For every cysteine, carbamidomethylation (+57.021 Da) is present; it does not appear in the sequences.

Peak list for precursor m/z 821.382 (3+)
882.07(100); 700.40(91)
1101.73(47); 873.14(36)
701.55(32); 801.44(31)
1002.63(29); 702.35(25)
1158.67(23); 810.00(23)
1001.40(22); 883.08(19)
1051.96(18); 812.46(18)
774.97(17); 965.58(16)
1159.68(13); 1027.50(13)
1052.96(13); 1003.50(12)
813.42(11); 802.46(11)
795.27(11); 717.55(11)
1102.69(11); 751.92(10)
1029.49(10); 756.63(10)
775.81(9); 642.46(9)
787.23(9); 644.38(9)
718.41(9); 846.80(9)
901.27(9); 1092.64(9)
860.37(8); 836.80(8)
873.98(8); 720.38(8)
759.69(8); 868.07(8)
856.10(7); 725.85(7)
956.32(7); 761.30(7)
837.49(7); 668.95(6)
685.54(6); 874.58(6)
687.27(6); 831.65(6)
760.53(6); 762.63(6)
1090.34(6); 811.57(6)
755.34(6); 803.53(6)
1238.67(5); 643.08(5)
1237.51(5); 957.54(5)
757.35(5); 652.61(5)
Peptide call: LCYSHAGAAEIMEDLTPENVNK [99%]
Modified residues: only the fixed ones
Formula: C104H164N28O37S2
Calculated mass: 2461.1254 Da
Cleavages seen: 8 of 21
Protein match: Flavin-dependent thymidylate synthase (thyX, A0AAC9W3D8)
Species: Eubacterium limosum
Neutral mass: 2461.124 Da
Residues whose order the peaks leave open: L1-G7, A9-E13, P17-N19, N21-K22
Peaks accounted for:
882.07(100) (b(16) 2+); 700.40(91) (y(6))
1101.73(47) (b(20) 2+); 873.14(36) (b(16)-H2O 2+)
701.55(32) (y(6) M+1); 801.44(31) (y(7))
1002.63(29) (unknown); 702.35(25) (unknown)
1158.67(23) (y(10) or b(21) 2+); 810.00(23) (unknown)
1001.40(22) (unknown); 883.08(19) (unknown)
1051.96(18) (b(19) 2+); 812.46(18) (unknown)
774.97(17) (b(14) 2+); 965.58(16) (unknown)
1159.68(13) (unknown); 1027.50(13) (unknown)
1052.96(13) (unknown); 1003.50(12) (unknown)
813.42(11) (unknown); 802.46(11) (y(7) M+1)
795.27(11) (unknown); 717.55(11) (b(13) 2+)
1102.69(11) (unknown); 751.92(10) (unknown)
1029.49(10) (y(9)); 756.63(10) (unknown)
775.81(9) (unknown); 642.46(9) (unknown)
787.23(9) (unknown); 644.38(9) (unknown)
718.41(9) (unknown); 846.80(9) (unknown)
901.27(9) (unknown); 1092.64(9) (b(20)-H2O 2+)
860.37(8) (b(8)); 836.80(8) (unknown)
873.98(8) (unknown); 720.38(8) (unknown)
759.69(8) (unknown); 868.07(8) (unknown)
856.10(7) (unknown); 725.85(7) (unknown)
956.32(7) (unknown); 761.30(7) (unknown)
837.49(7) (y(15) 2+); 668.95(6) (unknown)
685.54(6) (unknown); 874.58(6) (unknown)
687.27(6) (unknown); 831.65(6) (b(15) 2+)
760.53(6) (unknown); 762.63(6) (unknown)
1090.34(6) (unknown); 811.57(6) (unknown)
755.34(6) (unknown); 803.53(6) (unknown)
1238.67(5) (unknown); 643.08(5) (unknown)
1237.51(5) (unknown); 957.54(5) (unknown)
757.35(5) (unknown); 652.61(5) (unknown)

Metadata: Sample origin: Eubacterium limosum. Sample details: strain: ATCC 8486; genome: CP019962.1; material: cells; treatment: gamma-butyrobetaine as growth substrate; dose: 50 mM; medium: defined anaerobic low salt medium. The protease here was trypsin. The instrument in this experiment was Orbitrap Fusion. Fragment masses are of low resolution, good to about 0.5 m/z.